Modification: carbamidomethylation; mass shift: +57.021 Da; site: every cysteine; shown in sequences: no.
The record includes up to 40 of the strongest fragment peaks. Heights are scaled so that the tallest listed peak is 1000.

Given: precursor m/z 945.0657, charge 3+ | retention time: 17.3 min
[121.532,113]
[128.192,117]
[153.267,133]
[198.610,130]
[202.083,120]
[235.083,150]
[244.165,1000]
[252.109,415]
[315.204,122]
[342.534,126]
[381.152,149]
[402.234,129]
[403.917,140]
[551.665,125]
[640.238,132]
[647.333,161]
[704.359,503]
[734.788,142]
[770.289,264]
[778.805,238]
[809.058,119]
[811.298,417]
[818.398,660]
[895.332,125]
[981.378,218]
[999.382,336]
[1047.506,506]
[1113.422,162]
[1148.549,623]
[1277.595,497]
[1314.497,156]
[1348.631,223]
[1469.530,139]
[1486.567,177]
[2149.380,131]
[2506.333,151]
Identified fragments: 202.08 (internal NS) | 235.08 (b2-NH3) | 244.17 (y2) | 252.11 (b2) | 315.20 (y3) | 381.15 (b3) | 402.23 (y4) | 647.33 (y7) | 704.36 (y8) | 770.29 (b15-NH3²⁺) | 778.81 (b15²⁺) | 811.30 (b7) | 818.40 (y9) | 981.38 (b9-H2O) | 999.38 (b9) | 1047.51 (y11) | 1113.42 (b10) | 1148.55 (y12) | 1277.60 (y13) | 1314.50 (b12) | 1348.63 (y14)
Putative IDs:
* NHEDNSNTSNSNGNAETTQNGGSTSAPK, 99%
PTMs: none; Calculated mass: 2832.1779 Da; Explained intensity: 78%; Backbone bonds with an ion: 16 of 27; Protein match: RING-type E3 ubiquitin transferase (LOC113494849, A0A7E5VLG4); Residues: 157-184; Neutral mass: 2832.175 Da

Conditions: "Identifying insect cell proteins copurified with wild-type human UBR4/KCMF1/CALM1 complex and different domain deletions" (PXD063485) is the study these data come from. The sample derives from Trichoplusia ni. Sample details: strain: High Five cells; material: purified recombinant human UBR4/KCMF1/CALM1 complex with copurified insect proteins; extract: HisTrap affinity and size-exclusion purification. The peptides come from proteins digested with trypsin. Spectra were recorded on Orbitrap Exploris 480 using HCD fragmentation.